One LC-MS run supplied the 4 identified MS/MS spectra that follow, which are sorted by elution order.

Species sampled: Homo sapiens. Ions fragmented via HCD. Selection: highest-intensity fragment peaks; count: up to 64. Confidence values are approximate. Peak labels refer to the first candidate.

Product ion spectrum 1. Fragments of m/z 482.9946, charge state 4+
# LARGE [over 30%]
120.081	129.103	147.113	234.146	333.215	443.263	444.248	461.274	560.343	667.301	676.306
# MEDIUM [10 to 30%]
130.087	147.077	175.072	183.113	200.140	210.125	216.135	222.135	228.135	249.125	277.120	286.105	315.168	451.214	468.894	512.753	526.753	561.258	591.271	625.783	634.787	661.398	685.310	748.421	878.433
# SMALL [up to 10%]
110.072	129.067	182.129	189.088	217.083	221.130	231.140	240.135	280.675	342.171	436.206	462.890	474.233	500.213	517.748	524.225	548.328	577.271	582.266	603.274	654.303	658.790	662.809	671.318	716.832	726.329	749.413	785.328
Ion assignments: 120.081 -> Imm-F; 129.103 -> y1-18; 130.087 -> y1-17; 147.077 -> a2; 147.113 -> y1; 175.072 -> b2; 189.088 -> ST internal; 200.140 -> VQ-28 internal; 216.135 -> y2-18; 217.083 -> SE internal; 221.130 -> TF-28 internal; 222.135 -> y4-18^2+; 228.135 -> VQ internal; 231.140 -> y4^2+; 234.146 -> y2; 249.125 -> TF internal; 277.120 -> FE internal; 280.675 -> y5^2+; 286.105 -> b3-18; 315.168 -> QVS internal; 333.215 -> y3; 443.263 -> y4-18; 444.248 -> y4-17; 461.274 -> y4; 517.748 -> b9-18^2+; 526.753 -> b9^2+; 560.343 -> y5; 561.258 -> b5; 582.266 -> b10-18^2+; 591.271 -> b10^2+; 625.783 -> b11-18^2+; 634.787 -> b11^2+; 676.306 -> b12-18^2+; 685.310 -> b12^2+; 726.329 -> b13-17^2+; 748.421 -> y7
Leading candidate: SSEKEKDTFESTVQVSK
Estimated confidence: 0.99
Could also be: none close

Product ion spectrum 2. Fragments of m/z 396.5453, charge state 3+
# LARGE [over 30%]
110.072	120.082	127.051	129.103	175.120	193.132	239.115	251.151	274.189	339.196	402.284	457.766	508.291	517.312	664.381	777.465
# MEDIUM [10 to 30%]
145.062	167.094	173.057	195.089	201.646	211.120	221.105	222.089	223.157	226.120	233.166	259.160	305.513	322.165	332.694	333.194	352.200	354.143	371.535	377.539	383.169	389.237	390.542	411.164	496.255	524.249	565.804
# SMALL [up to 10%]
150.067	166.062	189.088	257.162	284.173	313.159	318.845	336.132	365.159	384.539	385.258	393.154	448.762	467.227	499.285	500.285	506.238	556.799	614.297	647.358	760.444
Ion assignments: 110.072 -> Imm-H; 120.082 -> Imm-F; 145.062 -> a2; 173.057 -> b2; 175.120 -> y1; 193.132 -> y3-17^2+; 201.646 -> y3^2+; 211.120 -> TH-28 internal; 221.105 -> TH-18 internal; 223.157 -> HL-28 internal; 239.115 -> TH internal; 251.151 -> HL internal; 257.162 -> y2-17; 259.160 -> y4^2+; 274.189 -> y2; 305.513 -> y7^3+; 332.694 -> y5^2+; 336.132 -> DTH-18 internal; 339.196 -> y8^3+; 352.200 -> THL internal; 354.143 -> DTH internal; 377.539 -> y9^3+; 383.169 -> a4; 385.258 -> y3-17; 389.237 -> y6^2+; 390.542 -> p-18^3+; 393.154 -> b4-18; 402.284 -> y3; 411.164 -> b4; 448.762 -> y7-18^2+; 457.766 -> y7^2+; 467.227 -> DTHL internal; 496.255 -> a5; 499.285 -> y8-18^2+; 500.285 -> y4-17; 506.238 -> b5-18; 508.291 -> y8^2+; 517.312 -> y4; 524.249 -> b5; 556.799 -> y9-18^2+; 565.804 -> y9^2+; 647.358 -> y5-17; 664.381 -> y5; 760.444 -> y6-17; 777.465 -> y6
Leading candidate: GDTHLFDKVR
Estimated confidence: 0.99
Could also be: none close

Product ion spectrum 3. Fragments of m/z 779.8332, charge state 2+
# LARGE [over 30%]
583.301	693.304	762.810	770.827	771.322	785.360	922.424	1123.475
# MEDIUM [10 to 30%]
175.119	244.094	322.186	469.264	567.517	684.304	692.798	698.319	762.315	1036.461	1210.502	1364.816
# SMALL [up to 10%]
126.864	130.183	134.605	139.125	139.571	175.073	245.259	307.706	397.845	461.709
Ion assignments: 175.073 -> b2; 175.119 -> y1; 244.094 -> b3-18; 322.186 -> y2; 461.709 -> y7^2+; 469.264 -> y3; 583.301 -> y4; 692.798 -> y12^2+; 693.304 -> y12^2+ isotope; 698.319 -> y5; 770.827 -> p-18^2+; 771.322 -> p-17^2+; 785.360 -> y6; 922.424 -> y7; 1036.461 -> y8; 1123.475 -> y9; 1210.502 -> y10
Leading candidate: SSSSSSNHSDNFFR
Estimated confidence: 0.99
Could also be: none close

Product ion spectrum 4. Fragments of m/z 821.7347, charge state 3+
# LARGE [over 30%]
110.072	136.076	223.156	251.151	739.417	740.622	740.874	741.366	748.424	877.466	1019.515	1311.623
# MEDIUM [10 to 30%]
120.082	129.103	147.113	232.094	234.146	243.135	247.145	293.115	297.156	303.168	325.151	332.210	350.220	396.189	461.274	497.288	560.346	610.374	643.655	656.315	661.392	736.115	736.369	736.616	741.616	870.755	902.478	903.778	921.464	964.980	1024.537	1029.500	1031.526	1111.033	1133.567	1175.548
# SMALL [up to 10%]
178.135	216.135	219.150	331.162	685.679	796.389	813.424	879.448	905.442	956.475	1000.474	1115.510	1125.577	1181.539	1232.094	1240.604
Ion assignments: 120.082 -> Imm-F; 129.103 -> y1-18; 136.076 -> Imm-Y; 147.113 -> y1; 216.135 -> y2-18; 234.146 -> y2; 243.135 -> b2; 461.274 -> y4; 560.346 -> y5; 661.392 -> y6; 748.424 -> y7; 813.424 -> y14^2+; 877.466 -> y8; 921.464 -> y16^2+; 956.475 -> y17-17^2+; 964.980 -> y17^2+; 1024.537 -> y9; 1029.500 -> y18^2+; 1111.033 -> y19^2+; 1125.577 -> y10; 1175.548 -> y20^2+; 1232.094 -> p^2+; 1240.604 -> y11
Leading candidate: LEYESSEKEKDTFESTVQVSK
Estimated confidence: 0.99
Could also be: none close